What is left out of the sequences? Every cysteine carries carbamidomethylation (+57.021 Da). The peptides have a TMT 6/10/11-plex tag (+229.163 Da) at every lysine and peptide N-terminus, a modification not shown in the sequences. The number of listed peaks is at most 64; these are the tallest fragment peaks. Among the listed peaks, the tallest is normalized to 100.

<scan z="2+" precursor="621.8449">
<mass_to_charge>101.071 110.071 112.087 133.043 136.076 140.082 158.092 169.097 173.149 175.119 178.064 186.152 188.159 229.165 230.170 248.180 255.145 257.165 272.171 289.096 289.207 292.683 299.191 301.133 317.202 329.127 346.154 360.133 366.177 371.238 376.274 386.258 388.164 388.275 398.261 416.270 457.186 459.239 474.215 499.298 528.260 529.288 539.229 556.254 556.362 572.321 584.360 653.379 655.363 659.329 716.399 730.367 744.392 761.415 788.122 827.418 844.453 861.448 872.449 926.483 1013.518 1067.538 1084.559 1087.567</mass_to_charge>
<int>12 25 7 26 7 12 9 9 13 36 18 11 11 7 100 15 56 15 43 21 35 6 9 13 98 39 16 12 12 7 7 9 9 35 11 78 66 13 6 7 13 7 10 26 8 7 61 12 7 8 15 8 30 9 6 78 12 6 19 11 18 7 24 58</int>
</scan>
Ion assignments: 101.071 Imm-Q, 112.087 Imm-R-NH3, 133.043 Imm-C(cam), 158.092 y1-NH3, 169.097 internal PA, 175.119 y1, 230.170 whole tag, 255.145 y2-NH3, 272.171 y2, 289.096 internal CQ, 289.207 a1, 317.202 b1, 329.127 internal PAC, 360.133 internal ACQ, 371.238 y3, 388.164 internal CQV, 388.275 a2, 398.261 b2-H2O, 416.270 b2, 457.186 internal PACQ, 499.298 y4, 556.254 internal PACQV, 556.362 a4, 584.360 b4, 659.329 y5, 716.399 a5, 730.367 y6, 744.392 b5, 827.418 y7, 844.453 a6, 872.449 b6, 926.483 y8
Ranked matches:
1. SVPACQVPR - 0.99
Molecular formula: C50[13C]4H92N15[15N]O15S
Explained intensity: 71%
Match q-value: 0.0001
Source protein: Ribonuclease P protein subunit p38 (RPP38, P78345)
Residues: 155-163
Protein's organism: Homo sapiens
Precursor neutral mass: 1241.675 Da
Stretches of unproven order: none

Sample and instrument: Sample species: Homo sapiens. The sample: material: secretome (cell culture supernatant). Digestion enzyme: trypsin. Instrument: Q Exactive.